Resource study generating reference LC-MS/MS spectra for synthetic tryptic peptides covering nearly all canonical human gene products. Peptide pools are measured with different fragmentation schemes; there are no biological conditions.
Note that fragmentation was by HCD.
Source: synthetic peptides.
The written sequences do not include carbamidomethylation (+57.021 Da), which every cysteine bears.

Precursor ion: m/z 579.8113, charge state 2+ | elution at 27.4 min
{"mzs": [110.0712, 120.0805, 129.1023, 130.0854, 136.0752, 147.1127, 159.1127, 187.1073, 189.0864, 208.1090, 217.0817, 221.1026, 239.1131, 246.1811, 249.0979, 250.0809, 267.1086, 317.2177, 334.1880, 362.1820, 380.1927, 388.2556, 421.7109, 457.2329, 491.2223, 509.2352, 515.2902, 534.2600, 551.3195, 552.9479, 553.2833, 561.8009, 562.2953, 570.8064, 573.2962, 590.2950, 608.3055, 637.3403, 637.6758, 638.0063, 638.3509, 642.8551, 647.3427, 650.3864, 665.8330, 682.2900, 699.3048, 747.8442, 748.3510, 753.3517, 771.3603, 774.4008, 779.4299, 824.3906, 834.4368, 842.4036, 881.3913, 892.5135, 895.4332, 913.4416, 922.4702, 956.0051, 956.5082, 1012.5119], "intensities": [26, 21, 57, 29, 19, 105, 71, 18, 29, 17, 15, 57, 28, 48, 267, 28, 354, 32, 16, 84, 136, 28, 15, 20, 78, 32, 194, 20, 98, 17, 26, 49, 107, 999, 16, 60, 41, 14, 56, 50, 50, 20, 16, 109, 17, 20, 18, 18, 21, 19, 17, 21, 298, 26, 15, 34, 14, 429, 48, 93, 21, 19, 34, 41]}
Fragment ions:
| m/z | ion |
|---|---|
| 147.1127 | y(1) |
| 246.1811 | y(2) |
| 317.2177 | y(3) |
| 388.2556 | y(4) |
| 551.3195 | y(5) |
| 650.3864 | y(6) |
| 779.4299 | y(7) |
| 892.5135 | y(8) |
| 515.2902 | y(9)²⁺ |
| 267.1086 | b(2) |
| 380.1927 | b(3) |
| 509.2352 | b(4) |
| 608.3055 | b(5) |
| 771.3603 | b(6) |
| 842.4036 | b(7) |
| 913.4416 | b(8) |
| 1012.5119 | b(9) |
| 129.1023 | y(1)-H2O |
| 130.0854 | y(1)-NH3 |
| 249.0979 | b(2)-H2O |
| 362.1820 | b(3)-H2O |
| 491.2223 | b(4)-H2O |
| 590.2950 | b(5)-H2O |
| 753.3517 | b(6)-H2O |
| 824.3906 | b(7)-H2O |
| 895.4332 | b(8)-H2O |
| 239.1131 | a(2) |
| 570.8064 | precursor-H2O²⁺ |
| 110.0712 | H immonium |
| 136.0752 | Y immonium |
Ranking:
- EHLEVYAAVK, near certain, 99%
Calculated monoisotopic mass: 1157.6081 Da
Share of listed intensity explained: 80%